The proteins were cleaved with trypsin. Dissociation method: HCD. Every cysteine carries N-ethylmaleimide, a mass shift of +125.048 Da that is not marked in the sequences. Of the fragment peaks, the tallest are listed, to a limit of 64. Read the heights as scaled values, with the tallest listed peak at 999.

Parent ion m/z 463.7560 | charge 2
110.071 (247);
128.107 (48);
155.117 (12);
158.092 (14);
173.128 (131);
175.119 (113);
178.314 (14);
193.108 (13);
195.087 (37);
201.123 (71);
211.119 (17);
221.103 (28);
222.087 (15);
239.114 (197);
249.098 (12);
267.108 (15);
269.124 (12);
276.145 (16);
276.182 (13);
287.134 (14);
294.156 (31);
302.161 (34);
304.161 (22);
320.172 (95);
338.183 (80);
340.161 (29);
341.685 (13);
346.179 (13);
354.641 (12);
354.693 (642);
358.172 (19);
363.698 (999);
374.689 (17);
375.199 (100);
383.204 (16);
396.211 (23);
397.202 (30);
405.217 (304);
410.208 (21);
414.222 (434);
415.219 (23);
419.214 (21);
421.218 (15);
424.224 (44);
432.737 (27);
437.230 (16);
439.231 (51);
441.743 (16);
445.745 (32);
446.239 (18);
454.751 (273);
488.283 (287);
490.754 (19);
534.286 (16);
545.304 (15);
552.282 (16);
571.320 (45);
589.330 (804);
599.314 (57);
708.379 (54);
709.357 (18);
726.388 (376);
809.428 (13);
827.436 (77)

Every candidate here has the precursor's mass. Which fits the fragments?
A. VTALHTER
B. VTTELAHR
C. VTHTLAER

(C)

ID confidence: 0.99
Peak labels: [(110.071, "imm(H)"), (158.092, "y1-NH3"), (173.128, "a2"), (175.119, "y1"), (201.123, "b2"), (211.119, "TH-CO internal"), (221.103, "TH-H2O internal"), (239.114, "TH internal"), (287.134, "y2-NH3"), (304.161, "y2"), (320.172, "b3-H2O"), (338.183, "b3"), (340.161, "THT internal"), (354.693, "y6-H2O++"), (358.172, "y3-NH3"), (363.698, "y6++"), (375.199, "y3"), (405.217, "y7-H2O++"), (414.222, "y7++"), (415.219, "TLAE internal"), (421.218, "b4-H2O"), (439.231, "b4"), (454.751, "p-H2O++"), (488.283, "y4"), (571.320, "y5-H2O"), (589.330, "y5"), (708.379, "y6-H2O"), (709.357, "y6-NH3"), (726.388, "y6"), (809.428, "y7-H2O"), (827.436, "y7")]